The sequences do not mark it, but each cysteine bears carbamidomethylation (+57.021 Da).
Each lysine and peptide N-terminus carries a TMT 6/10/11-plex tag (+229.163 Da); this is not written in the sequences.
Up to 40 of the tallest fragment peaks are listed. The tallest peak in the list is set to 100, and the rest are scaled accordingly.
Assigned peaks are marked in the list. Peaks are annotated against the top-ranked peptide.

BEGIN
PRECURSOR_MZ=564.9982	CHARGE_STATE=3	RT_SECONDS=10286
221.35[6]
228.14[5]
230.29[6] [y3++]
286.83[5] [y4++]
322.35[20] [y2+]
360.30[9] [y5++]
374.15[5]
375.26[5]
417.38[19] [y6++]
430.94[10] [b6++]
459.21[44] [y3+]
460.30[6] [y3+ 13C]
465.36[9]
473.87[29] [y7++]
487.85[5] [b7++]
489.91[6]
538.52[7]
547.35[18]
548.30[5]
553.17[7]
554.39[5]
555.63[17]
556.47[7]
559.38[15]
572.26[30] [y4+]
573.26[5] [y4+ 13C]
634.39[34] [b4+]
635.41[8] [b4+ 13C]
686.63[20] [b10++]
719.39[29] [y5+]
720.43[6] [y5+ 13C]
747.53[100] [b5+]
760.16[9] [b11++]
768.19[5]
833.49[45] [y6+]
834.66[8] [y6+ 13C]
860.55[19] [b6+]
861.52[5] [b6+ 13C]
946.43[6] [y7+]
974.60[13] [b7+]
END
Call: FLSGIINFIHFR
ID confidence: 99%
Modifications: only the fixed ones; Molecular formula: C80[13C]4H126N19[15N]O17; Calculated mass: 1691.9714 Da; Intensity explained: 80%; Cleavages seen: 8 of 11; From protein: Kinetochore protein Nuf2 (NUF2, Q9BZD4); Residues whose order the peaks leave open: F1-G4

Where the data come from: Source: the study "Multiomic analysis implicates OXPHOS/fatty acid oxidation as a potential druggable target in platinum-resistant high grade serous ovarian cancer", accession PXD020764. Origin (species): Homo sapiens. Paired high grade serous ovarian cancer cell lines taken from three patients before and after acquiring platinum resistance were treated with carboplatin (8 and 24 hours) or vehicle, in biological triplicate, and profiled by multiomics to find pathways linked to resistance. These runs are the acetylome of the cell lines, multiplexed as six TMT-10plex groups, each with a pooled bridge channel. Sample conditions: material: cells; health: high grade serous ovarian cancer; extract: acetyl-lysine peptide enrichment (acetylome); multiplexed conditions: cell line pairs (platinum-sensitive and resistant), carboplatin 8 h, 24 h or vehicle, plus bridge channel. Peptides were generated by digestion with trypsin. Instrument = Orbitrap Fusion; fragmentation = CID. Fragments were measured at unit resolution, so match them within 0.5 m/z.